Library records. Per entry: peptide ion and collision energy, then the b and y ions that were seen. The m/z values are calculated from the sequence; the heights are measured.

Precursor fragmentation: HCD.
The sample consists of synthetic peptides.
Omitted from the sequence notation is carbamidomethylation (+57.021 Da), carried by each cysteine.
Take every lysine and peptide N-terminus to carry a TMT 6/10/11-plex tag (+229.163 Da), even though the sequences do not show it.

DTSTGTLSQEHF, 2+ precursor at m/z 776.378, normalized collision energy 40
peak_mz:792.394, intensity:10000, annotation:b6
peak_mz:303.145, intensity:8501, annotation:y2
peak_mz:691.346, intensity:5200, annotation:b5
peak_mz:345.197, intensity:4900, annotation:b1
peak_mz:905.478, intensity:3401, annotation:b7
peak_mz:634.325, intensity:3000, annotation:b4
peak_mz:992.510, intensity:3000, annotation:b8
peak_mz:533.277, intensity:2800, annotation:b3
peak_mz:446.245, intensity:2100, annotation:b2
peak_mz:1120.568, intensity:1600, annotation:b9
peak_mz:1249.611, intensity:1100, annotation:b10
peak_mz:432.188, intensity:500, annotation:y3

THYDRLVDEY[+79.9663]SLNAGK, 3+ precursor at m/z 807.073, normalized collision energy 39
peak_mz:433.297, intensity:10000, annotation:y2
peak_mz:615.327, intensity:8398, annotation:b8^2
peak_mz:504.334, intensity:7002, annotation:y3
peak_mz:451.738, intensity:6499, annotation:b5^2
peak_mz:331.218, intensity:5698, annotation:b1
peak_mz:376.276, intensity:5601, annotation:y1
peak_mz:618.377, intensity:5498, annotation:y4
peak_mz:468.277, intensity:3999, annotation:b2
peak_mz:746.367, intensity:3799, annotation:b4
peak_mz:373.687, intensity:1899, annotation:b4^2
peak_mz:557.814, intensity:1801, annotation:b7^2
peak_mz:508.280, intensity:1700, annotation:b6^2
peak_mz:679.849, intensity:1700, annotation:b9^2
peak_mz:631.340, intensity:1400, annotation:b3
peak_mz:731.461, intensity:1400, annotation:y5
peak_mz:818.493, intensity:1400, annotation:y6
peak_mz:837.427, intensity:700, annotation:y12^2
peak_mz:1229.648, intensity:700, annotation:b8
peak_mz:902.468, intensity:500, annotation:b5
peak_mz:844.880, intensity:400, annotation:b11^2
peak_mz:1190.566, intensity:400, annotation:y8
peak_mz:234.642, intensity:300, annotation:b2^2
peak_mz:316.174, intensity:300, annotation:b3^2
peak_mz:1061.523, intensity:300, annotation:y7
peak_mz:1305.593, intensity:200, annotation:y9
peak_mz:1358.690, intensity:200, annotation:b9

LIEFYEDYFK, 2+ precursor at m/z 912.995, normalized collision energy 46
peak_mz:343.254, intensity:10000, annotation:b1
peak_mz:585.381, intensity:5098, annotation:b3
peak_mz:456.338, intensity:3301, annotation:b2
peak_mz:376.276, intensity:2500, annotation:y1
peak_mz:523.344, intensity:1300, annotation:y2
peak_mz:732.449, intensity:1200, annotation:b4
peak_mz:686.407, intensity:1000, annotation:y3
peak_mz:1139.582, intensity:500, annotation:b7
peak_mz:801.434, intensity:300, annotation:y4
peak_mz:895.513, intensity:300, annotation:b5
peak_mz:930.477, intensity:200, annotation:y5
peak_mz:1024.555, intensity:200, annotation:b6

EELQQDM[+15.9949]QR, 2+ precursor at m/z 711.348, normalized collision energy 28
peak_mz:450.213, intensity:10000, annotation:y3
peak_mz:359.213, intensity:3999, annotation:b1
peak_mz:488.255, intensity:3999, annotation:b2
peak_mz:972.484, intensity:3999, annotation:b6
peak_mz:175.119, intensity:2000, annotation:y1
peak_mz:601.339, intensity:2000, annotation:b3

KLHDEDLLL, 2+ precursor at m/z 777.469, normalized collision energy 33
peak_mz:598.837, intensity:10000, annotation:b6^2
peak_mz:655.379, intensity:6401, annotation:b7^2
peak_mz:711.922, intensity:3999, annotation:b8^2
peak_mz:476.803, intensity:2000, annotation:b4^2
peak_mz:541.324, intensity:700, annotation:b5^2
peak_mz:587.428, intensity:300, annotation:b1
peak_mz:700.512, intensity:200, annotation:b2
peak_mz:245.186, intensity:100, annotation:y2

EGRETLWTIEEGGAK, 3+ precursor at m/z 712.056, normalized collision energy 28
peak_mz:561.356, intensity:10000, annotation:y4
peak_mz:690.398, intensity:7900, annotation:y5
peak_mz:722.885, intensity:7700, annotation:b10^2
peak_mz:819.441, intensity:7402, annotation:y6
peak_mz:601.822, intensity:6802, annotation:b8^2
peak_mz:376.276, intensity:5601, annotation:y1
peak_mz:787.407, intensity:4299, annotation:b11^2
peak_mz:658.364, intensity:3799, annotation:b9^2
peak_mz:504.334, intensity:3000, annotation:y3
peak_mz:551.298, intensity:3000, annotation:b7^2
peak_mz:932.525, intensity:2800, annotation:y7
peak_mz:1033.573, intensity:2000, annotation:y8
peak_mz:447.313, intensity:1899, annotation:y2
peak_mz:888.478, intensity:1700, annotation:y14^2
peak_mz:815.917, intensity:1500, annotation:b12^2
peak_mz:1202.637, intensity:1500, annotation:b8
peak_mz:844.428, intensity:1400, annotation:b13^2
peak_mz:359.213, intensity:1200, annotation:b1
peak_mz:458.258, intensity:1200, annotation:b6^2
peak_mz:915.510, intensity:1200, annotation:b6
peak_mz:879.947, intensity:1000, annotation:b14^2
peak_mz:401.716, intensity:900, annotation:b5^2
peak_mz:802.426, intensity:900, annotation:b5
peak_mz:1101.589, intensity:800, annotation:b7
peak_mz:1219.652, intensity:800, annotation:y9
peak_mz:701.378, intensity:700, annotation:b4
peak_mz:1315.721, intensity:600, annotation:b9
peak_mz:286.671, intensity:500, annotation:b3^2
peak_mz:351.193, intensity:500, annotation:b4^2
peak_mz:1444.763, intensity:500, annotation:b10
peak_mz:572.335, intensity:300, annotation:b3
peak_mz:224.160, intensity:200, annotation:y2^2
peak_mz:281.182, intensity:200, annotation:y4^2
peak_mz:466.766, intensity:200, annotation:y7^2
peak_mz:1332.736, intensity:200, annotation:y10
peak_mz:1573.806, intensity:200, annotation:b11
peak_mz:252.671, intensity:100, annotation:y3^2
peak_mz:410.224, intensity:100, annotation:y6^2

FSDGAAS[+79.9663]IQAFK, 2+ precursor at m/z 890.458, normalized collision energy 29
peak_mz:579.298, intensity:10000, annotation:b3
peak_mz:376.276, intensity:6802, annotation:y1
peak_mz:594.381, intensity:3101, annotation:y3
peak_mz:377.239, intensity:2700, annotation:b1
peak_mz:835.524, intensity:2400, annotation:y5
peak_mz:722.440, intensity:2200, annotation:y4
peak_mz:523.344, intensity:2100, annotation:y2
peak_mz:707.356, intensity:2000, annotation:b5
peak_mz:778.393, intensity:2000, annotation:b6
peak_mz:1201.618, intensity:1200, annotation:y9
peak_mz:464.271, intensity:900, annotation:b2
peak_mz:636.319, intensity:900, annotation:b4
peak_mz:1404.640, intensity:700, annotation:b11
peak_mz:1257.571, intensity:600, annotation:b10

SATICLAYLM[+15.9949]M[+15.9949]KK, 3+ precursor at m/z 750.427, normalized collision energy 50
peak_mz:489.287, intensity:10000, annotation:b3
peak_mz:762.402, intensity:5498, annotation:b5
peak_mz:602.371, intensity:5298, annotation:b4
peak_mz:388.239, intensity:4900, annotation:b2
peak_mz:317.202, intensity:3899, annotation:b1
peak_mz:376.276, intensity:2500, annotation:y1
peak_mz:875.486, intensity:2000, annotation:b6
peak_mz:946.523, intensity:1801, annotation:b7
peak_mz:367.270, intensity:400, annotation:y2^2
peak_mz:733.534, intensity:400, annotation:y2
peak_mz:1109.586, intensity:300, annotation:b8

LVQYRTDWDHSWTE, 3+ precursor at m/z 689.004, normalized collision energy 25
peak_mz:815.912, intensity:10000, annotation:b11^2
peak_mz:772.396, intensity:9047, annotation:b10^2
peak_mz:703.867, intensity:6192, annotation:b9^2
peak_mz:249.108, intensity:4762, annotation:y2
peak_mz:553.314, intensity:4288, annotation:b7^2
peak_mz:435.187, intensity:1906, annotation:y3
peak_mz:646.353, intensity:1429, annotation:b8^2
peak_mz:908.952, intensity:1429, annotation:b12^2
peak_mz:148.060, intensity:953, annotation:y1
peak_mz:659.278, intensity:953, annotation:y5
peak_mz:522.219, intensity:476, annotation:y4

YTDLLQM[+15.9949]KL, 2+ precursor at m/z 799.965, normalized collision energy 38
peak_mz:609.308, intensity:10000, annotation:b3
peak_mz:722.392, intensity:4211, annotation:b4
peak_mz:835.476, intensity:3948, annotation:b5
peak_mz:393.234, intensity:3684, annotation:b1
peak_mz:963.535, intensity:2632, annotation:b6
peak_mz:489.360, intensity:2368, annotation:y2
peak_mz:494.281, intensity:1316, annotation:b2
peak_mz:764.454, intensity:789, annotation:y4
peak_mz:636.395, intensity:526, annotation:y3
peak_mz:734.418, intensity:526, annotation:b8^2
peak_mz:990.622, intensity:526, annotation:y6
peak_mz:1206.697, intensity:526, annotation:y8
peak_mz:877.538, intensity:263, annotation:y5

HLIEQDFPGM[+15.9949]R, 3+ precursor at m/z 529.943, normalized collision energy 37
peak_mz:480.313, intensity:10000, annotation:b2
peak_mz:367.229, intensity:7998, annotation:b1
peak_mz:476.229, intensity:4399, annotation:y4
peak_mz:593.397, intensity:3701, annotation:b3
peak_mz:722.440, intensity:2100, annotation:b4
peak_mz:238.618, intensity:1500, annotation:y4^2
peak_mz:623.297, intensity:1500, annotation:y5
peak_mz:965.525, intensity:1500, annotation:b6
peak_mz:361.724, intensity:1400, annotation:b4^2
peak_mz:483.266, intensity:1200, annotation:b6^2
peak_mz:240.660, intensity:900, annotation:b2^2
peak_mz:738.324, intensity:900, annotation:y6
peak_mz:379.176, intensity:800, annotation:y3
peak_mz:175.119, intensity:700, annotation:y1
peak_mz:297.202, intensity:600, annotation:b3^2
peak_mz:425.753, intensity:500, annotation:b5^2
peak_mz:866.383, intensity:400, annotation:y7
peak_mz:184.118, intensity:300, annotation:b1^2
peak_mz:995.425, intensity:300, annotation:y8
peak_mz:850.498, intensity:200, annotation:b5
peak_mz:312.152, intensity:100, annotation:y5^2

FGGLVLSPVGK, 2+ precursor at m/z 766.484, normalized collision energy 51
peak_mz:491.282, intensity:10000, annotation:b3
peak_mz:604.366, intensity:7002, annotation:b4
peak_mz:434.260, intensity:3101, annotation:b2
peak_mz:377.239, intensity:2600, annotation:b1
peak_mz:433.297, intensity:2600, annotation:y2
peak_mz:703.434, intensity:2400, annotation:b5
peak_mz:629.418, intensity:1300, annotation:y4
peak_mz:376.276, intensity:1000, annotation:y1
peak_mz:532.366, intensity:600, annotation:y3
peak_mz:716.450, intensity:500, annotation:y5
peak_mz:816.518, intensity:500, annotation:b6
peak_mz:903.550, intensity:100, annotation:b7